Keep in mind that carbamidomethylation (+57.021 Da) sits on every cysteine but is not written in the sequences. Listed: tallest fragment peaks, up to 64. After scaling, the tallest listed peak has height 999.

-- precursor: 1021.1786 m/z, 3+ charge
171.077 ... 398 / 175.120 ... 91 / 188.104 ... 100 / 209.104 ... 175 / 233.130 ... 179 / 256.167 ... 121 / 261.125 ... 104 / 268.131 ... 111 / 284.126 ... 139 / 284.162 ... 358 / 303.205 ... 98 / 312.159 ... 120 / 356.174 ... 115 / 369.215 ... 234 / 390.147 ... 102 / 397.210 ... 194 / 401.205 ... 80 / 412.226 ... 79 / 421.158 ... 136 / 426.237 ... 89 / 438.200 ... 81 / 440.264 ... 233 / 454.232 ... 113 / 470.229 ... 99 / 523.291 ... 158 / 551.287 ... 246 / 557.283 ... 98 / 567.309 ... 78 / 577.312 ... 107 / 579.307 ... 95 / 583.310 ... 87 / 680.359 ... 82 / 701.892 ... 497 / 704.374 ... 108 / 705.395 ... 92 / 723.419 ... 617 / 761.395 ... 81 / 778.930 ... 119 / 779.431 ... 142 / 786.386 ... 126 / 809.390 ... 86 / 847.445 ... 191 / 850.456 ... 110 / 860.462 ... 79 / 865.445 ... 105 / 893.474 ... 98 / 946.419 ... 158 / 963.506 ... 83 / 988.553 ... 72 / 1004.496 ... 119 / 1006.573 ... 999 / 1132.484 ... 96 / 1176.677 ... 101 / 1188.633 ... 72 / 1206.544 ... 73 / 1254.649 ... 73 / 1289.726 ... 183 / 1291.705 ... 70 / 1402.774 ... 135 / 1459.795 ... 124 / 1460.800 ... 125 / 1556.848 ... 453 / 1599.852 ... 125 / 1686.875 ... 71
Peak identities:
268.131,internal PGP[Oxidation]
284.126,internal GP[Oxidation]P[Oxidation]
284.162,internal P[Oxidation]GL
303.205,y3
390.147,internal CTQ
397.210,internal P[Oxidation]P[Oxidation]GL
421.158,internal CPY
438.200,internal PGP[Oxidation]P[Oxidation]G
440.264,y4
454.232,internal P[Oxidation]GLP[Oxidation]G
470.229,b5
551.287,internal PGP[Oxidation]P[Oxidation]GL
577.312,internal P[Oxidation]GLHGV
583.310,b6
701.892,y14++
723.419,y7
778.930,y16++
779.431,y16++ isotope
1006.573,y10
1132.484,b10
1176.677,y12
1289.726,y13
1402.774,y14
1459.795,y15
1460.800,y15 isotope
1556.848,y16
Plausible peptides:
1. GEP[Oxidation]GLLCTQCPYIPGP[Oxidation]P[Oxidation]GLP[Oxidation]GLP[Oxidation]GLHGVK 0.40
Observed mass: 3060.514 Da

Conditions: Species: Homo sapiens. Decellularized human lung and lymph node extracellular matrix scaffolds were profiled by proteomics to define tissue-specific ECM composition. The scaffolds serve as a model of metastatic colonization by cholangiocarcinoma organoids. This deposit covers the decellularized tissue samples, label-free. The sample: material: decellularized lung tissue. The protease here was trypsin. Note that the data were acquired on Orbitrap Fusion Lumos with HCD fragmentation.